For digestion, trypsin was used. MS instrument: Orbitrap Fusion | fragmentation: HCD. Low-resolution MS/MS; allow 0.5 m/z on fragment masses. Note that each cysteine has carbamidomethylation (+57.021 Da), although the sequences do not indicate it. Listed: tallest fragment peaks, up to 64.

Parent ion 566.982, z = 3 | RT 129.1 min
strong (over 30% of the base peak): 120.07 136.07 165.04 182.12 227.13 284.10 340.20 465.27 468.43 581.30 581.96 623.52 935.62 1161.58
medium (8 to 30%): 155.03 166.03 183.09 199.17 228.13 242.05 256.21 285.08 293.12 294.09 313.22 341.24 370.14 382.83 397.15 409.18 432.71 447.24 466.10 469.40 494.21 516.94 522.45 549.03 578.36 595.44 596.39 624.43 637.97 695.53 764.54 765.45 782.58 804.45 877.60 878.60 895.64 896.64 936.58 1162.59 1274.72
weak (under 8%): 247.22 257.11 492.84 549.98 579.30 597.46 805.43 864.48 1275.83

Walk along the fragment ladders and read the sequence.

The precursor appears at m/z 566.982 with charge 3+; its neutral mass is 1697.924 Da.

y ladder, read from the C-terminal end, beginning with water plus a proton (19.018):
y1 182.12: +163.10 = Y
y? 465.27: +283.15 = a gap (could be P + W, in either order)
y? 578.36: +113.09 = L/I
y? 804.45: +226.09 = a gap (could be E + P, or L/I + L/I, in either order)
From the final y ion to the full peptide (MH+): 894.48 = residues left unassigned

b-ion series, N-terminus onward, starting at 1.007 (a proton):
b2 227.13: +226.12 = a gap (could be E + P, or L/I + L/I, in either order)
b3 340.20: +113.07 = L/I
b4 468.43: +128.23 = K/Q
b5 596.39: +127.96 = K/Q
b6 695.53: +99.14 = V
b7 782.58: +87.05 = S
b8 895.64: +113.06 = L/I

These singly charged ions give only part of the sequence: {226.12}L(K/Q)(K/Q)VSL{226.09}L{283.15}Y. L is written for L/I.

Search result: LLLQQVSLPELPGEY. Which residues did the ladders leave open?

226.12: LL, 226.168 by calculation
226.09: PE, 226.095 by calculation
283.15: PGE, 283.117 by calculation
The whole peptide comes to 1697.924 Da, against 1697.924 measured.

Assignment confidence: 0.99
Annotated peaks: 136.07 (imm. Y), 182.12 (y1), 199.17 (a2), 227.13 (b2), 293.12 (y2-H2O), 340.20 (b3), 382.83 (b7-H2O++), 447.24 (y4-H2O), 465.27 (y4), 466.10 (y4 M+1), 468.43 (b4), 469.40 (b4 M+1), 578.36 (y5), 596.39 (b5), 597.46 (b5 M+1), 695.53 (b6), 764.54 (b7-H2O), 765.45 (b7-H2O M+1), 782.58 (b7), 804.45 (y7), 805.43 (y7 M+1), 877.60 (b8-H2O), 895.64 (b8), 896.64 (b8 M+1)